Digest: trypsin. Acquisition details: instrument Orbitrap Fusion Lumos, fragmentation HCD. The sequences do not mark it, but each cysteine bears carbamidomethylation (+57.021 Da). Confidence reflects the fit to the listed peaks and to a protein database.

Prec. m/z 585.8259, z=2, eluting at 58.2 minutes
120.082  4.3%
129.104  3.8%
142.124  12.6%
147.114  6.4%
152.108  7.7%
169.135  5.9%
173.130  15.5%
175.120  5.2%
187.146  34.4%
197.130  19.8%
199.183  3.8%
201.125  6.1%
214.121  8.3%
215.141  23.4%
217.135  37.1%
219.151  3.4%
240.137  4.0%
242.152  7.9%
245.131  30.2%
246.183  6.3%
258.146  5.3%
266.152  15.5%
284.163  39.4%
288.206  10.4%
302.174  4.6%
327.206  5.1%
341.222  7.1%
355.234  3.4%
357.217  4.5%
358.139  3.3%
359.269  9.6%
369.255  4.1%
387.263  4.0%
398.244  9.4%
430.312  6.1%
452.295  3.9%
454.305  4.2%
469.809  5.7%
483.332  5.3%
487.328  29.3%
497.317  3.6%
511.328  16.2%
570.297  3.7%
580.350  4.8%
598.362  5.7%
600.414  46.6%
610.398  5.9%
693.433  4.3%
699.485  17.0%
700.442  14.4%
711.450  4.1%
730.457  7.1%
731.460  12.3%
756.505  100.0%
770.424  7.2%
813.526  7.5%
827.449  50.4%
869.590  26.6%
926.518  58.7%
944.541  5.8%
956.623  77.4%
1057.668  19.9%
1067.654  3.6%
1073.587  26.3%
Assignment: PFVGSLTFFR
How sure: 0.99
Close rivals: none found
Mods: none
Chemical formula: C58H83N13O13
Theoretical neutral mass: 1169.6233 Da
Order not fixed by the main ion series: S5-F9
Peak annotations: y1 (175.120); y6 (770.424); y7 (827.449); y8 (926.518); y9 (1073.587); b2 (245.131); a2 (217.135); int(GSL-H2O) (240.137); int(GSL) (258.146); int(SLT-H2O) (284.163); int(SLT) (302.174); int(VGSL) (357.217); F immonium (120.082)